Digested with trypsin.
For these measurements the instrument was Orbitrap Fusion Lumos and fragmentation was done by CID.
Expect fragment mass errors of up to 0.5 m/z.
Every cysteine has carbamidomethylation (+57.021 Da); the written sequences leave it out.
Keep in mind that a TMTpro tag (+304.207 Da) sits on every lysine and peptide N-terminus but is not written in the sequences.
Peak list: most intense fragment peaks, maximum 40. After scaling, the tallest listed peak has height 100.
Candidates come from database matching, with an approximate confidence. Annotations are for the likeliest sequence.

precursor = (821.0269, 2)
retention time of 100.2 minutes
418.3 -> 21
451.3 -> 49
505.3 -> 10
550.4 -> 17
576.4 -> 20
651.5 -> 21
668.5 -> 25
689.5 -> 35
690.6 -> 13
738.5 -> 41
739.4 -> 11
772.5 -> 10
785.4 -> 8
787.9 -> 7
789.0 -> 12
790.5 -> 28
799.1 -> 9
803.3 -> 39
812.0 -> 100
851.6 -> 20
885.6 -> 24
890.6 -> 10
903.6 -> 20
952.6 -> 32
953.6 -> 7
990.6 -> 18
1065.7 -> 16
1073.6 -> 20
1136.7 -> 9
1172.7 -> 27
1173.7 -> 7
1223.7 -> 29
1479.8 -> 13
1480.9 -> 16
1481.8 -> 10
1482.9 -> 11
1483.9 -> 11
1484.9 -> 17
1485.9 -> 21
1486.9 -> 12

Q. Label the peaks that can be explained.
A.
- 451.3: y1
- 550.4: y2
- 651.5: y3
- 738.5: y4
- 851.6: y5
- 952.6: y6
- 1065.7: y7
- 1136.7: y8
- 1223.7: y9
- 418.3: b1
- 505.3: b2
- 576.4: b3
- 689.5: b4
- 790.5: b5
- 903.6: b6
- 990.6: b7
- 772.5: b5-H2O
- 885.6: b6-H2O
- 1073.6: b8-H2O
- 1172.7: b9-H2O
- 812.0: p-H2O(2+)
- 690.6: b4 isotope
- 739.4: y4 isotope
- 953.6: y6 isotope

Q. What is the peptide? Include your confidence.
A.
- LSALTLSTVK (99%)

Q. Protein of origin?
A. Neurexin-2 (Nrxn2, Q63374), residues 161 to 170 (shared; other genes: 1).

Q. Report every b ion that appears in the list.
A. b1, b2, b3, b4, b5, b6 and b7.